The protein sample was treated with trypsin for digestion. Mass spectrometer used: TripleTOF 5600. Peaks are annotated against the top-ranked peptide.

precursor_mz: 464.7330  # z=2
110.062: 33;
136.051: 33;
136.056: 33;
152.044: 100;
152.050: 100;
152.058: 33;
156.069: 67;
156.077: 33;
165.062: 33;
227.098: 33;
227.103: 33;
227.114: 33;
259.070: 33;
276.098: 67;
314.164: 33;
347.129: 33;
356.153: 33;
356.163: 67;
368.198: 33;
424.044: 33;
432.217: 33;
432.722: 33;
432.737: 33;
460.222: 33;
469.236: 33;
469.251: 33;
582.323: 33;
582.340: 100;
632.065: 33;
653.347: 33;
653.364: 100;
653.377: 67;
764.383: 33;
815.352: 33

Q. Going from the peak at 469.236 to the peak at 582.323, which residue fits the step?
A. A difference of 113.087 is observed; it matches leucine or isoleucine (L/I), residue mass 113.084.

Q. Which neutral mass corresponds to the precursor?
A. Result 927.451 Da; calc: (m/z − 1.00728) × 2.

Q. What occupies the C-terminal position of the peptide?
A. Histidine, H.

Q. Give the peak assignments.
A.
- 156.077: y1 +H
- 227.114: y2 +A
- 356.153: y3 +E
- 469.236: y4 +L
- 582.323: y5 +I
- 653.364: y6 +A
- 276.098: b2 +M[Oxidation]Q
- 460.222: b4 +AI
- 764.383: y7-17
- 259.070: b2-17

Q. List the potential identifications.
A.
  M[Oxidation]QAILEAH	99%

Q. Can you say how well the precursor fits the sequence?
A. m/z (calc) = 464.7315; error = +3.3 ppm.